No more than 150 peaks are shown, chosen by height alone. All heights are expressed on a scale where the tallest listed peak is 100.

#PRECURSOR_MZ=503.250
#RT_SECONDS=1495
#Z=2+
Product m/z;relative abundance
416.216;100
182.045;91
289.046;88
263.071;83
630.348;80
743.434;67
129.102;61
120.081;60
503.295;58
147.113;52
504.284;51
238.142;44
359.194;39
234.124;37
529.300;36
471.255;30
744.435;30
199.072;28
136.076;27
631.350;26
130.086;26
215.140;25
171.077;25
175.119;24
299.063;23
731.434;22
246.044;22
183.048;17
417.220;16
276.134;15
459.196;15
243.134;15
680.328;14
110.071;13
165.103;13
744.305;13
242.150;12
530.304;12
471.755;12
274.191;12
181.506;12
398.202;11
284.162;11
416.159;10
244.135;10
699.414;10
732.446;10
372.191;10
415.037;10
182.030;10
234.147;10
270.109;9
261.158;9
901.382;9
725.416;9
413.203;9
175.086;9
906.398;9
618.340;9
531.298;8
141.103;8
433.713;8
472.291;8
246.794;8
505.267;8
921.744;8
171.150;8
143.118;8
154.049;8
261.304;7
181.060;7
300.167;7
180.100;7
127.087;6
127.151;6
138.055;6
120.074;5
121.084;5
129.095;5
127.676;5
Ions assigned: 147.11 y1 | 359.19 y3 | 416.22 y4 | 529.30 y5 | 630.35 y6 | 743.43 y7 | 263.07 b2 | 129.10 y1-H2O | 130.09 y1-NH3 | 398.20 y4-H2O | 725.42 y7-H2O | 199.07 b2-CH4SO | 413.20 b4-CH4SO | 459.20 b4-H2O | 471.26 p-CH4SO++ | 270.11 internal-GPD | 417.22 y4 M+1 | 471.76 p-CH4SO++ M+1 | 530.30 y5 M+1 | 631.35 y6 M+1 | 744.44 y7 M+1
Candidate: DM(ox)LTIGPDK
Match confidence: 99%
Runners-up: none
Modified residues: oxidation on M2; Formula: C42H72N10O16S; Cleavages seen: 6 of 8; Protein match: AT30094p (Dmel\CG31717, Q8T8T9); Position in protein: 102-110

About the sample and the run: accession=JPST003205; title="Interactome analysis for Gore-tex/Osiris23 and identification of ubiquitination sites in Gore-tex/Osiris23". This one is from Drosophila melanogaster. Recorded for this sample: strain: Schneider 2 (S2) cells; material: cultured cells; medium: Sf-900II serum-free medium. Protease used: trypsin.